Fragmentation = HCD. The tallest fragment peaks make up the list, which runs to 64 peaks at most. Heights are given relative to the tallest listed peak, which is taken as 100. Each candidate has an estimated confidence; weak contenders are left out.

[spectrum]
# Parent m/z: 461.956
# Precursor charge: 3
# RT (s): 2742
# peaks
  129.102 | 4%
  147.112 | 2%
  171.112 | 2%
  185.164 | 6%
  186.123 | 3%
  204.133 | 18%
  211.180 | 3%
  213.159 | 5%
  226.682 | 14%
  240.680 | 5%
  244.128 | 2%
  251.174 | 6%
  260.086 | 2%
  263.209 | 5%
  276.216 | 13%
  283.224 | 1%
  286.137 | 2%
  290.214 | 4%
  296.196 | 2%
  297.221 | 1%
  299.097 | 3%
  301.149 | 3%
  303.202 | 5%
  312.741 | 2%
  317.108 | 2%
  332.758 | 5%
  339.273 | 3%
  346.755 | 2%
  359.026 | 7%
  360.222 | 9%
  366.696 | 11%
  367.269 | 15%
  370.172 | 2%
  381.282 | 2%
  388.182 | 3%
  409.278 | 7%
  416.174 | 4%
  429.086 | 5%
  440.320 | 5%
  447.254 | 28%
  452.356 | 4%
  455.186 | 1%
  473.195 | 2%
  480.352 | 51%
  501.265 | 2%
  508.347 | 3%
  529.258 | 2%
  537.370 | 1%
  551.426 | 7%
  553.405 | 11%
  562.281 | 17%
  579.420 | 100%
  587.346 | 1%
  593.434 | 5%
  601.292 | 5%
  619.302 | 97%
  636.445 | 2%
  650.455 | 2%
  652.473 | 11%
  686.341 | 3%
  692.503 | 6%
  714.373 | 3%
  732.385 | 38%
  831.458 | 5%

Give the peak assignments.
y1 = 147.11; y2 = 204.13; y3 = 303.20; y4 = 360.22; y5 = 447.25; y6 = 562.28; y7 = 619.30; y8 = 732.39; y8^2+ = 366.70; b6 = 652.47; y1-H2O = 129.10; y2-H2O = 186.12; y7-H2O = 601.29; y7-H2O^2+ = 301.15; y8-H2O = 714.37; int(LG) = 171.11; int(SGV) = 244.13; int(GDS) = 260.09; int(LGD) = 286.14; int(GDSG) = 317.11

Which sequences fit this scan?
* LIKLLALGDSGVGK	99%

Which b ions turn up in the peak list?
b6.

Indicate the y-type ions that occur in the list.
y1, y2, y3, y4, y5, y6, y7 and y8.

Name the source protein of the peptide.
Ras-related protein Rab-27B (RAB27B, O00194), residues 9 to 22.

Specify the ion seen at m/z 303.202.
m/z 303.202 = y3; the last 3 residues (VGK), charge 1+.